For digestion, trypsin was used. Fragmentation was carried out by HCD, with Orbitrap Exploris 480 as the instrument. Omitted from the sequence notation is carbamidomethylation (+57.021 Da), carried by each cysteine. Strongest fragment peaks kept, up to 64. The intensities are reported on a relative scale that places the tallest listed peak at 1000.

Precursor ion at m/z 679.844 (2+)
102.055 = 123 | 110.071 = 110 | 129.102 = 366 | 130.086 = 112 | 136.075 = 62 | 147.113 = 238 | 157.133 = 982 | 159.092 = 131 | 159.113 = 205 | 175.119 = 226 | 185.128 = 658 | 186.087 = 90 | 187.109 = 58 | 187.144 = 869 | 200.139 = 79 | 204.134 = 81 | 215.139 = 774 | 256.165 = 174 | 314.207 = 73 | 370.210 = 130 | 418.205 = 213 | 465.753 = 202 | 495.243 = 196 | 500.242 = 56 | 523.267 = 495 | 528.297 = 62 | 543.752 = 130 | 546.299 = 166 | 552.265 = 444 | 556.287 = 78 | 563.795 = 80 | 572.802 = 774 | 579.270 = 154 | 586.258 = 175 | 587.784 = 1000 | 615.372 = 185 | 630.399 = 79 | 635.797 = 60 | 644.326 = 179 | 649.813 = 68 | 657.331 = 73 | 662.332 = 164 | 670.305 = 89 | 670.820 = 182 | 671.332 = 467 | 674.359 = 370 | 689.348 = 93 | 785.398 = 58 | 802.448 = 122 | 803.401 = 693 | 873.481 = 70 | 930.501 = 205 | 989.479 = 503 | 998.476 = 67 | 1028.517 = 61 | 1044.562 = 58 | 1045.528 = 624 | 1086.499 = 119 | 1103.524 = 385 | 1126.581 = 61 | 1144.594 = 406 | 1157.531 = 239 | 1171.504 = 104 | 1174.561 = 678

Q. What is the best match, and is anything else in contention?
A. AIANWEQKNER [99%]

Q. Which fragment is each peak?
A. imm. E (102.06) | a2 (157.13) | imm. W (159.09) | y1 (175.12) | b2 (185.13) | int. AN (186.09) | b3 (256.17) | b4 (370.21) | y3 (418.21) | y7++ (495.24) | a5 (528.30) | y8-NH3++ (543.75) | y4 (546.30) | y8++ (552.27) | b5 (556.29) | y9-NH3++ (579.27) | y9++ (587.78) | y10++ (644.33) | y5-NH3 (657.33) | p-NH3++ (671.33) | y5 (674.36) | y6-H2O (785.40) | y6 (803.40) | y7 (989.48) | y8-NH3 (1086.50) | y8 (1103.52) | y9-NH3 (1157.53) | y9 (1174.56)

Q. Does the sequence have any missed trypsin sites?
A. The enzyme failed to cut after K8, giving a count of 1.

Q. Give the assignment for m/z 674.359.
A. m/z 674.359 is due to y5, that is, the last 5 residues (QKNER), charge 1+.

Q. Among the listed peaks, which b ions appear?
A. b2, b3, b4 and b5.

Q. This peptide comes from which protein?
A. Large ribosomal subunit protein uL22 (rplV, Q8A481, Bacteroides thetaiotaomicron), residues 71 to 81 (other genes whose proteins hold it: 2).